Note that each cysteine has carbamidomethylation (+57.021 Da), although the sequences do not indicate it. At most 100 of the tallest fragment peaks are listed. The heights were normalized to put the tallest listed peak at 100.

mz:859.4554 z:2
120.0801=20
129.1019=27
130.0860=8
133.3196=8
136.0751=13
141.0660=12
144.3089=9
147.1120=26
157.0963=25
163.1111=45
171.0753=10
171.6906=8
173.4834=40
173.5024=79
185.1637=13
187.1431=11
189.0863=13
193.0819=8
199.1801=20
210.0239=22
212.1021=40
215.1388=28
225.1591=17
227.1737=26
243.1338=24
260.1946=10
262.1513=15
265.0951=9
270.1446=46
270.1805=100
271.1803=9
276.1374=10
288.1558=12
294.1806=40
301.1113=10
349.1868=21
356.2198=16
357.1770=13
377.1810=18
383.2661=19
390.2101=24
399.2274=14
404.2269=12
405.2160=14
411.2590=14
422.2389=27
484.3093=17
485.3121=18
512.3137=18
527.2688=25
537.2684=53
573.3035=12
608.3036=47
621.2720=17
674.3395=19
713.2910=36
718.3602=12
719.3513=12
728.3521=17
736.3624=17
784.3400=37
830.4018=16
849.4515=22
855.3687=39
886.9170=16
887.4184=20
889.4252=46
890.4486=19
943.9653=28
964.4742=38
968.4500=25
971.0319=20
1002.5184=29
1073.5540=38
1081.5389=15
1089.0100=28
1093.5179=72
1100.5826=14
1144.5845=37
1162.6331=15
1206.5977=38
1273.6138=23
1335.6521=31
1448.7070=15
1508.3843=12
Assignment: GVLLEIEDLQAN[+0.9840]QFK (prob. 0.99)
Calculated monoisotopic mass: 1716.8934 Da
Explained intensity: 35%
Bond coverage: 13 of 14
Protein: Ras GTPase-activating-like protein IQGAP1 (Iqgap1, Q9JKF1)
Location: 1572-1586
Assignments:
| m/z | ion |
|---|---|
| 120.0801 | F immonium |
| 129.1019 | a2 |
| 130.0860 | y1-NH3 |
| 147.1120 | y1 |
| 157.0963 | b2 |
| 270.1805 | b3 |
| 294.1806 | y2 |
| 356.2198 | int(LLE) |
| 357.1770 | int(DLQ) |
| 383.2661 | b4 |
| 404.2269 | y3-H2O |
| 405.2160 | y3-NH3 |
| 422.2389 | y3 |
| 484.3093 | a5 |
| 512.3137 | b5 |
| 537.2684 | y4 |
| 608.3036 | y5 |
| 736.3624 | y6 |
| 849.4515 | y7 |
| 964.4742 | y8 |
| 1093.5179 | y9 |
| 1206.5977 | y10 |
| 1335.6521 | y11 |
| 1448.7070 | y12 |

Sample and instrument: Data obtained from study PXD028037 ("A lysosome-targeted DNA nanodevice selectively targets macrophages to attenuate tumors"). The sample material stems from Mus musculus. The protease here was trypsin. Instrument used: Orbitrap Fusion Lumos. Fragmentation used: HCD.